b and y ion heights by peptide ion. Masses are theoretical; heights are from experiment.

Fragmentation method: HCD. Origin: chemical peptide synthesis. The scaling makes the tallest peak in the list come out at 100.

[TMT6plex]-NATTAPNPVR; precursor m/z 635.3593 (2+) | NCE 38
175.119	82	y1
291.672	2	y5^2
344.213	51	b1
371.240	23	y3
415.250	32	b2
516.298	24	b3
582.336	25	y5
617.346	47	b4
653.373	17	y6
688.383	100	b5
754.421	18	y7
785.435	3	b6
855.468	31	y8
899.478	65	b7
926.505	33	y9
996.531	3	b8

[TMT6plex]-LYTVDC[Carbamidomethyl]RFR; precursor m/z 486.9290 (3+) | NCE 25
175.119	2	y1
319.663	100	y4^2
322.187	1	y2
343.254	2	b1
506.318	3	b2
558.766	1	y8^2
569.300	2	b7^2
607.365	5	b3
642.834	2	b8^2
706.434	1	b4
821.461	42	b5

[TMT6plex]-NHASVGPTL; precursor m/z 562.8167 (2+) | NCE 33
233.150	26	y2
320.174	57	b4^2
330.202	69	y3
387.224	48	y4
398.219	77	b6^2
446.746	19	b7^2
481.272	22	b2
497.269	43	b8^2
552.309	32	b3
639.341	73	b4
738.410	83	b5
795.431	100	b6